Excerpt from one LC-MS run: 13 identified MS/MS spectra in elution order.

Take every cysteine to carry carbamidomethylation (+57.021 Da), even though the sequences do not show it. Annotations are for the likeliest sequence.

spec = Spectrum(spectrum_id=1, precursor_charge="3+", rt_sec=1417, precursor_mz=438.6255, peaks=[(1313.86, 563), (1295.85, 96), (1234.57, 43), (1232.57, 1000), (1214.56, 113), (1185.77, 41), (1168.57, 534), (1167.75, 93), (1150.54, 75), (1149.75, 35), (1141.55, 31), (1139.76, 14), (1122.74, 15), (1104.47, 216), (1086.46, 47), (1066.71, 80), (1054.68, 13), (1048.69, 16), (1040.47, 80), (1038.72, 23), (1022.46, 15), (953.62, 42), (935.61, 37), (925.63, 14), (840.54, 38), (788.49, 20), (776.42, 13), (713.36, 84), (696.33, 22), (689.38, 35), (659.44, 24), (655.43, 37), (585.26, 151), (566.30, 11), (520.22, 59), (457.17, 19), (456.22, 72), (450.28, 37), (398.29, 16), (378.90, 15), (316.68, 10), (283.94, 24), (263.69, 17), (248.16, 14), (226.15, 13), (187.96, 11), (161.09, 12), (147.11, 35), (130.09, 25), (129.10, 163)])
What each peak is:
  1313.86 prec
  129.10 y1-18
  1167.75 b10
  1066.71 b9
  953.62 b8
  840.54 b7
  450.28 y8-17^2
  935.61 b8-18
  655.43 b5
  1149.75 b10-18
  147.11 y1
  130.09 y1-17
  659.44 y6
  1038.72 a9
  788.49 y7
  263.69 b4^2
  1048.69 b9-18
  398.29 b3
  248.16 y2
  925.63 a8
  1139.76 y10-18
Top candidate: RLKKEGKLLTK
ID confidence: highly likely
Competing matches: none found

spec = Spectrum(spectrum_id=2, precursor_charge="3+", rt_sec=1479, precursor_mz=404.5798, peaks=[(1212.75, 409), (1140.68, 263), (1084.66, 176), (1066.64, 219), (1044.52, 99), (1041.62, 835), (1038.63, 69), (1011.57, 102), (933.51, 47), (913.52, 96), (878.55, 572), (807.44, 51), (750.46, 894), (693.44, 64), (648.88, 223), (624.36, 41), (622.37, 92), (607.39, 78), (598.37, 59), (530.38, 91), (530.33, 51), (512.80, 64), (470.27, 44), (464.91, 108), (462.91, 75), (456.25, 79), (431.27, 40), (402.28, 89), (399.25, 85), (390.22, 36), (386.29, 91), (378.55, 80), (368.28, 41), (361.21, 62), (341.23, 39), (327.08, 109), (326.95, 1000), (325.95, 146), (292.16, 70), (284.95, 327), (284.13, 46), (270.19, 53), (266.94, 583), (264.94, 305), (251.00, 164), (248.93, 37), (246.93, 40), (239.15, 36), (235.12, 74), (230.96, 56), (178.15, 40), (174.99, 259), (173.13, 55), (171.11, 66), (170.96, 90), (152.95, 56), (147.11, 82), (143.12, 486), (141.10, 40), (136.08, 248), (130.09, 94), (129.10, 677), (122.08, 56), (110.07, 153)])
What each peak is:
  750.46 y6
  1041.62 y8
  129.10 y1-18
  878.55 y7
  143.12 a2
  1140.68 y9
  136.08 imm(Y)
  130.09 y1-17
  530.38 y4
  402.28 y3
  147.11 y1
  171.11 b2
  512.80 y8-17^2
  693.44 y5
  431.27 y7-17^2
Top candidate: AVYKGYKVRK
ID confidence: almost certain
Competing matches: none found
Looks chimeric with: RLAEKLRAQK [z=3] - b2 270.19, b3 341.23, b4 470.27, b5 598.37, b9 1066.64

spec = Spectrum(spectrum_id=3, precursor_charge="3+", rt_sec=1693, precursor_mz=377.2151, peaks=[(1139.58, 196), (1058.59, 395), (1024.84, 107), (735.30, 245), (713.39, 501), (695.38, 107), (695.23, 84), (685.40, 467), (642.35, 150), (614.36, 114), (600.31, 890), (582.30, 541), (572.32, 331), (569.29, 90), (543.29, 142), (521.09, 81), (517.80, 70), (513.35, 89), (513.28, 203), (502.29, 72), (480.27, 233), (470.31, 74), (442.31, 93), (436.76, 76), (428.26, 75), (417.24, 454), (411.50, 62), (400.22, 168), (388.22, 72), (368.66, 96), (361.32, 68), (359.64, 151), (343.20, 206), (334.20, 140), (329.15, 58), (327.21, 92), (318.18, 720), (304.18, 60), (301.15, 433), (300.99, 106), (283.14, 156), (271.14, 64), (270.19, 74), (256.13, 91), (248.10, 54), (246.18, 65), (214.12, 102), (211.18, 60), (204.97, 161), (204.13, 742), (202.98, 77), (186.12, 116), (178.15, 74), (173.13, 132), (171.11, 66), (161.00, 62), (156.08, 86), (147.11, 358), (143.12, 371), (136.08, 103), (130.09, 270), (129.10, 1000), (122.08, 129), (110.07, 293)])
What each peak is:
  129.10 y1-18
  600.31 b6
  204.13 y2
  318.18 y3
  582.30 b6-18
  713.39 b7
  685.40 a7
  417.24 y4
  301.15 y3-17
  1058.59 y10
  143.12 a2
  147.11 y1
  572.32 a6
  130.09 y1-17
  480.27 y9^2
  513.28 b5
  400.22 y4-17
  186.12 y2-18
  695.38 b7-18
  214.12 int(VN)
  327.21 b3
  171.11 b2
  271.14 int(VNG)
Top candidate: AVREGSLVNGK
ID confidence: almost certain
Competing matches: none found

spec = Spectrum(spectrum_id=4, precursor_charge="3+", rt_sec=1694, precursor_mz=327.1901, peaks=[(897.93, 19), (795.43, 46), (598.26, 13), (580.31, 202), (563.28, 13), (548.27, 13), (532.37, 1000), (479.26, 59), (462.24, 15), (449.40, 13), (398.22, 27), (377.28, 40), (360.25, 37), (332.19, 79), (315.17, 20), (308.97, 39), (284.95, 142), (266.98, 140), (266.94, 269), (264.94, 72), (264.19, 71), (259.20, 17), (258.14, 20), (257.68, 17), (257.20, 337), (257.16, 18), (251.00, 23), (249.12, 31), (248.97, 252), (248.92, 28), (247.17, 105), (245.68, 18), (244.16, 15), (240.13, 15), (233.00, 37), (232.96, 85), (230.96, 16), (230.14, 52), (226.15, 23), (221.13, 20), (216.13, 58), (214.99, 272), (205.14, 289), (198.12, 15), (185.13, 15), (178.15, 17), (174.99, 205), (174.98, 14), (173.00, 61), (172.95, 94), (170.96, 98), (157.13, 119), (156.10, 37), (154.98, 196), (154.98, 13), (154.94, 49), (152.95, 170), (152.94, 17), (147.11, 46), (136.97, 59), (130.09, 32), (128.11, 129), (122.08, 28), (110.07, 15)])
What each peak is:
  580.31 y5
  157.13 a2
  332.19 y3
  479.26 y4
  147.11 y1
  795.43 y7
  130.09 y1-17
  398.22 y7^2
  258.14 y2-17
  315.17 y3-17
  257.16 y2-18
  185.13 b2
  240.13 y4^2
  244.16 a3
  462.24 y4-17
  563.28 y5-17
Top candidate: ALSKTFGQK
ID confidence: highly likely
Competing matches: none found

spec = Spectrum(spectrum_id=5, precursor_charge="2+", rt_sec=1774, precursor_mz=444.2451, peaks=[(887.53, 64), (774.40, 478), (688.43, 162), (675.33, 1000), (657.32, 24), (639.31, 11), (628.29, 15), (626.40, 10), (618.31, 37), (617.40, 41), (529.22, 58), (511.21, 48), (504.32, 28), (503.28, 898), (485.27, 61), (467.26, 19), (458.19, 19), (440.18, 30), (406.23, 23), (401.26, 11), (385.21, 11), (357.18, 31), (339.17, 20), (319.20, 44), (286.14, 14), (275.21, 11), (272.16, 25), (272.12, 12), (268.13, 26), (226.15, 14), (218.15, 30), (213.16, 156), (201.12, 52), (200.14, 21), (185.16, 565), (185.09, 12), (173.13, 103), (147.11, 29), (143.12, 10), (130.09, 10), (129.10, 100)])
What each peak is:
  675.33 y7
  503.28 y5
  185.16 a2
  774.40 y8
  213.16 b2
  129.10 y1-18
  485.27 y5-18
  201.12 y2-17
  319.20 y3
  618.31 y6
  357.18 int(PSTA)
  218.15 y2
  147.11 y1
  268.13 int(PST-18)
  657.32 y7-18
  406.23 y4
  200.14 y2-18
  286.14 int(PST)
  272.12 int(VGD)
  185.09 int(PS)
  385.21 b4
  130.09 y1-17
Top candidate: IVGDPSTAK
ID confidence: almost certain
Competing matches: none found

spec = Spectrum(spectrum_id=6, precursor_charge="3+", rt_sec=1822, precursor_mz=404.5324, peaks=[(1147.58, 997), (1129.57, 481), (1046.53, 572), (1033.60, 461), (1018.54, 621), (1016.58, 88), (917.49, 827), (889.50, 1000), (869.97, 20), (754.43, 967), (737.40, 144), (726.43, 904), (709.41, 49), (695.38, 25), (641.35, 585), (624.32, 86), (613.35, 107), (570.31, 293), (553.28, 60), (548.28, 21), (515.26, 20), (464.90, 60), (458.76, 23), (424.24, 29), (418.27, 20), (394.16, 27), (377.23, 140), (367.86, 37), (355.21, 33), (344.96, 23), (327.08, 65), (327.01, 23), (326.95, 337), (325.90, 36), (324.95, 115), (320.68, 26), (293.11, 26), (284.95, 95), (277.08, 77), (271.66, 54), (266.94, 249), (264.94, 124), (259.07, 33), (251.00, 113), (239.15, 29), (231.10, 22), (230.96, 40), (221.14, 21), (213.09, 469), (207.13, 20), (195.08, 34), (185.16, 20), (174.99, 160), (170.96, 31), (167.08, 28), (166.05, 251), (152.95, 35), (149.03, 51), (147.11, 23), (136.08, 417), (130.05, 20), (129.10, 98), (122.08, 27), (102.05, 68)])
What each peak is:
  889.50 a7
  754.43 b6
  726.43 a6
  917.49 b7
  1018.54 a8
  641.35 b5
  1046.53 b8
  136.08 imm(Y)
  570.31 b4
  166.05 y1
  737.40 b6-17
  613.35 a5
  624.32 b5-17
  277.08 y2-18
  102.05 imm(E)
  553.28 b4-17
  424.24 b3-17
  394.16 y3-64
  231.10 y2-64
  221.14 b3^2
  515.26 b8-17^2
Top candidate: RRQEAIYEM[Oxidation]
ID confidence: almost certain
Competing matches: none found

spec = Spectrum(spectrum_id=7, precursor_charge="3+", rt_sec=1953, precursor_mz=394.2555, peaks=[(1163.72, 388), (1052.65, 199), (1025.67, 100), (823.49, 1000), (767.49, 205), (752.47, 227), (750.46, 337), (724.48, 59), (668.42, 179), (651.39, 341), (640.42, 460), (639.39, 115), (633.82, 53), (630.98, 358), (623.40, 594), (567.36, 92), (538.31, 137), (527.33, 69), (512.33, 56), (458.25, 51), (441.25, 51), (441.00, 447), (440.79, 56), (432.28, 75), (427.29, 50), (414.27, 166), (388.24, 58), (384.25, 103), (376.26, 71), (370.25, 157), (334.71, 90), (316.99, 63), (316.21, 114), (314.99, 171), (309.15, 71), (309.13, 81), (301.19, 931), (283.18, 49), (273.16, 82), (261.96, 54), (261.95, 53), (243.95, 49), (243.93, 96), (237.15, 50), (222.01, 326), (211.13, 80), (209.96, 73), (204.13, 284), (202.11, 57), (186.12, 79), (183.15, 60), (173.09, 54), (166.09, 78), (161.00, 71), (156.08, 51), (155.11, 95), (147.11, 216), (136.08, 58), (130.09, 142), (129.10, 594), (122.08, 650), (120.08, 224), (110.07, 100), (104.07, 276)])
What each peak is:
  301.19 b3
  750.46 y6-17
  767.49 y6
  1052.65 y9
  414.27 b4
  639.39 y5
  384.25 y6^2
  110.07 imm(H)
  432.28 y7-17^2
  440.79 y7^2
  283.18 b3-18
Top candidate: KTALKTILHR
ID confidence: highly likely
Competing matches: none found

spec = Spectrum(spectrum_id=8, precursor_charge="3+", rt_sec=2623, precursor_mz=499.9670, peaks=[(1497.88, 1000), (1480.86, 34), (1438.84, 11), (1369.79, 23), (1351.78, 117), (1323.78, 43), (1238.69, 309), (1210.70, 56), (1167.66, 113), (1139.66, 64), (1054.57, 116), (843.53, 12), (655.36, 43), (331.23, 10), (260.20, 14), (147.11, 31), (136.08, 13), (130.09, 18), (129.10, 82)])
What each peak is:
  1497.88 prec
  1238.69 b12
  1351.78 b13
  1054.57 b10
  1167.66 b11
  129.10 y1-18
  1139.66 a11
  1210.70 a12
  655.36 b6
  1323.78 y13-18
  147.11 y1
  130.09 y1-17
  260.20 y2
  843.53 y8
  331.23 y3
Top candidate: RVRAGDTLQGIALK
ID confidence: highly likely
Competing matches: none found

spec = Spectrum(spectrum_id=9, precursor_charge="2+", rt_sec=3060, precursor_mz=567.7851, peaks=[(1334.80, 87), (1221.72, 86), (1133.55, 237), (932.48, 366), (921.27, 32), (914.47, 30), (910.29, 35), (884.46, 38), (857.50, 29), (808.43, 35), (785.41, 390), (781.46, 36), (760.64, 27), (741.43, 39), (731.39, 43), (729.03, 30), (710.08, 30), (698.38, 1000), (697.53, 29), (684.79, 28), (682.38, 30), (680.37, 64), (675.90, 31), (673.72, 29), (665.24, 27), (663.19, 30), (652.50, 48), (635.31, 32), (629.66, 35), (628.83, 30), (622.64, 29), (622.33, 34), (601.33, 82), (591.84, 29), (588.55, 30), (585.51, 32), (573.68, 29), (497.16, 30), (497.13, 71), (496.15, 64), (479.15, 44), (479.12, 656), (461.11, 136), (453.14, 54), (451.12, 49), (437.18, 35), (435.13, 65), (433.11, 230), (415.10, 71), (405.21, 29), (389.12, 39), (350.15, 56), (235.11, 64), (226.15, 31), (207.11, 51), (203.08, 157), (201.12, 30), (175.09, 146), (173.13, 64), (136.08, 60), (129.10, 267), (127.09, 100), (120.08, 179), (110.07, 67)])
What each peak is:
  698.38 y7
  785.41 y8
  932.48 y9
  129.10 y1-18
  120.08 imm(F)
  203.08 b2
  175.09 a2
  601.33 y6
  680.37 y7-18
  235.11 int(FS)
  350.15 b3
  207.11 int(FS-28)
  437.18 b4
  914.47 y9-18
  405.21 y4
Top candidate: AMFSPPVNSGK
ID confidence: almost certain
Competing matches: none found

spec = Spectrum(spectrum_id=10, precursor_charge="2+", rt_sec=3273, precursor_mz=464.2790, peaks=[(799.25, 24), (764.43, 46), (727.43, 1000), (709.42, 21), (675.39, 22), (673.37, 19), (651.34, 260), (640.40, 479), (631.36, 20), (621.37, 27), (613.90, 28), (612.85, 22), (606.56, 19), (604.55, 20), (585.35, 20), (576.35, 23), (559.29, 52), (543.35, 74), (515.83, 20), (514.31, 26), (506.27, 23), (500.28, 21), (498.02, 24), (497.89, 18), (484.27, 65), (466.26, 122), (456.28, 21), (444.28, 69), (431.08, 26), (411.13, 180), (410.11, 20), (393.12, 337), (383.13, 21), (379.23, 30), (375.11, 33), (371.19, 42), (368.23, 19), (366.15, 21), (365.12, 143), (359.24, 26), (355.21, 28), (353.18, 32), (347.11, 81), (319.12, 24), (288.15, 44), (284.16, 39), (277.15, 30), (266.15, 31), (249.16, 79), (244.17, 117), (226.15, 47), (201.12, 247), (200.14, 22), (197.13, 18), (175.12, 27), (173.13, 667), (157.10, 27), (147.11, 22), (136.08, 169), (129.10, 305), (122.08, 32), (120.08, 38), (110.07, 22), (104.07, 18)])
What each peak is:
  727.43 y7
  173.13 a2
  640.40 y6
  129.10 y1-18
  201.12 b2
  466.26 b5-18
  244.17 y2
  543.35 y5
  444.28 y4
  484.27 b5
  226.15 y2-18
  288.15 b3
  371.19 int(SPVS)
  284.16 int(SPV)
  266.15 int(SPV-18)
  355.21 y7-18^2
  147.11 y1
  709.42 y7-18
  197.13 int(PV)
Top candidate: SISPVSLPK
ID confidence: almost certain
Competing matches: none found

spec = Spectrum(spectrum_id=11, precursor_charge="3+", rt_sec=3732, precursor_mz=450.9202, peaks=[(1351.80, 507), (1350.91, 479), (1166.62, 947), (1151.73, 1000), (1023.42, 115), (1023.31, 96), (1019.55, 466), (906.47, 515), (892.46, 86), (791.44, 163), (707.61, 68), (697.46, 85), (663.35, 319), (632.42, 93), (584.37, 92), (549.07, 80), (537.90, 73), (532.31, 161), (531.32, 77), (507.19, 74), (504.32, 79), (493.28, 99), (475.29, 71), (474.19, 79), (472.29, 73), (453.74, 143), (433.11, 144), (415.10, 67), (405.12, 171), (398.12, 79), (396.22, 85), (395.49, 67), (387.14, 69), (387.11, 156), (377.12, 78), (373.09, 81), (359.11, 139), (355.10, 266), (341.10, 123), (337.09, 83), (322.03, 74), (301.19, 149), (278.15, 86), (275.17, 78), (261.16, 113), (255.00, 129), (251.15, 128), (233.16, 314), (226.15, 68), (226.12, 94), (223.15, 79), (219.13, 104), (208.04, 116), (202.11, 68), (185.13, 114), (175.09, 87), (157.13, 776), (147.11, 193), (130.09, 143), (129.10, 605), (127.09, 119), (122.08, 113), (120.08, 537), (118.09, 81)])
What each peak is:
  1166.62 y10
  157.13 a2
  129.10 y1-18
  120.08 imm(F)
  906.47 y8
  1019.55 y9
  663.35 y6
  147.11 y1
  791.44 y7
  532.31 y5
  453.74 y8^2
  130.09 y1-17
  185.13 b2
  396.22 y7^2
  275.17 y2
  475.29 y4
Top candidate: ALFLDKMGSLQK
ID confidence: almost certain
Competing matches: none found

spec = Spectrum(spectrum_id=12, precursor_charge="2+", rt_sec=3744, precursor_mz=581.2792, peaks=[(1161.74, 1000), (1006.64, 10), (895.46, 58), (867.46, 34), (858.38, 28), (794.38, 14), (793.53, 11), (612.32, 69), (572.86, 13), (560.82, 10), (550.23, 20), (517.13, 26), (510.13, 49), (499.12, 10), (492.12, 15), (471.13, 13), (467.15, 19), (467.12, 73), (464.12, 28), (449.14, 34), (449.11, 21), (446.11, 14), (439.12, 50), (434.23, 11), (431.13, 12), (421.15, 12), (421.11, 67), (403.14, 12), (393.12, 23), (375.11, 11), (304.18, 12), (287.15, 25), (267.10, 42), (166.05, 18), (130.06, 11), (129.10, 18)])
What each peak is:
  612.32 b5
  895.46 b7
  267.10 y2
  867.46 a7
  858.38 y7
  287.15 b2-17
  550.23 y4
  166.05 y1
  794.38 y7-64
  304.18 b2
Top candidate: FRPPNPWTM[Oxidation]
ID confidence: highly likely
Competing matches: none found

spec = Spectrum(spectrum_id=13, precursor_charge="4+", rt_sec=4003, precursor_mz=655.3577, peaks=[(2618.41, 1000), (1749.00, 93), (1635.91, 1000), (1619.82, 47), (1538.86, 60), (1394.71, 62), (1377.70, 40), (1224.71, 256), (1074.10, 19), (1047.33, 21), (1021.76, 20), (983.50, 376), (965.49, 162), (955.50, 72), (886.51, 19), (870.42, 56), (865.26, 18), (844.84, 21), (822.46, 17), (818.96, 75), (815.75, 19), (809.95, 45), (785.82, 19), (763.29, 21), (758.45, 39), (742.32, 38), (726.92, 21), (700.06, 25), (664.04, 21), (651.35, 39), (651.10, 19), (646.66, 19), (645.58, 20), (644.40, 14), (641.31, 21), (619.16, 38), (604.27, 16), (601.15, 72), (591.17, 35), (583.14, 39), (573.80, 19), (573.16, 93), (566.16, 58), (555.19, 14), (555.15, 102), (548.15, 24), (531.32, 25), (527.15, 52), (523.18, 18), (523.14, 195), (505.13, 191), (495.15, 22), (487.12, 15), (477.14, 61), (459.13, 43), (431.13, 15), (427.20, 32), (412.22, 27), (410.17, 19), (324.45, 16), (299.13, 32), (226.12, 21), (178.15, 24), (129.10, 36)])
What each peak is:
  2618.41 prec
  1635.91 y14
  983.50 b8
  1224.71 y10
  965.49 b8-18
  1749.00 y15
  955.50 a8
  1394.71 b12
  1538.86 y13
  870.42 b7
  1619.82 b14
  809.95 y14-17^2
  1377.70 b12-17
  758.45 y6
  742.32 b6
  299.13 int(PSN)
  427.20 b7-17^2
  412.22 int(LPSN)
  531.32 y4
  641.31 b11^2
  226.12 int(PQ)
  886.51 y7
  651.10 prec-17^4
  644.40 y5
Top candidate: [Acetyl]-SNRNNNKLPSNLPQLQNLIKRD
ID confidence: almost certain
Competing matches: none found

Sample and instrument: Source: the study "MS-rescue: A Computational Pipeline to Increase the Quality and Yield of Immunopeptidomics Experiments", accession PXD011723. The sample is from Homo sapiens. Digestion: none; peptides measured without protease treatment. These spectra were measured on Orbitrap Fusion Lumos.